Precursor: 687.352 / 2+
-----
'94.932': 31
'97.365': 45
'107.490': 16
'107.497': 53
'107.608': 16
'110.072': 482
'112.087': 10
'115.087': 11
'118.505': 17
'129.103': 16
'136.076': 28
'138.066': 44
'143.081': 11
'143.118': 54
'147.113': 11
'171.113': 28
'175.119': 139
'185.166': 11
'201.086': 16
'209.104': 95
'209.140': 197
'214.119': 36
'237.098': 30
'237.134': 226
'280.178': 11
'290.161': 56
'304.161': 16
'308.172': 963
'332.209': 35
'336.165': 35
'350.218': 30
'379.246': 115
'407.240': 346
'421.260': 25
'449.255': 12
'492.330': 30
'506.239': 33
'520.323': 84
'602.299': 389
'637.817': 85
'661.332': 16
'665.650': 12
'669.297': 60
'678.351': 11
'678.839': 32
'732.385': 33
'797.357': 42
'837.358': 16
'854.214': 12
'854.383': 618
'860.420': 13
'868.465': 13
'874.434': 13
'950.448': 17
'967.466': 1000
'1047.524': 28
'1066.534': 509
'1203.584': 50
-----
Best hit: VAHVIGQYMAER
Certainty: 99%
Other possibilities: none close
Modifications: none
Chemical formula: C60H96N18O17S
Matched intensity: 91%
Cleavages seen: 10 of 11
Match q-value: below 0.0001
Residues whose order the peaks leave open: M9-A10
Fragment matches: [(175.12, "y1 +R"), (304.16, "y2 +E"), (506.24, "y4 +MA"), (669.30, "y5 +Y"), (797.36, "y6 +Q"), (854.38, "y7 +G"), (967.47, "y8 +I"), (1066.53, "y9 +V"), (1203.58, "y10 +H"), (602.30, "y10 2+"), (637.82, "y11 2+ +A"), (171.11, "b2 +VA"), (308.17, "b3 +H"), (407.24, "b4 +V"), (520.32, "b5 +I"), (868.47, "b8 +GQY"), (837.36, "y7-NH3"), (290.16, "b3-H2O"), (143.12, "a2"), (280.18, "a3"), (379.25, "a4"), (492.33, "a5"), (678.35, "prec-H2O 2+"), (678.84, "prec-NH3 2+"), (201.09, "AE internal"), (209.10, "AH internal"), (209.14, "HV-CO internal"), (237.13, "HV internal"), (350.22, "HVI internal"), (110.07, "H immonium"), (112.09, "R-NH3 immonium"), (136.08, "Y immonium")]

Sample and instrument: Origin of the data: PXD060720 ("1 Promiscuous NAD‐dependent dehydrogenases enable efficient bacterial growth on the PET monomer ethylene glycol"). Organism(s): Paracoccus denitrificans SD1. Sample conditions: material: cells. The digestion used trypsin. Data were collected with HCD fragmentation on Orbitrap Exploris 480.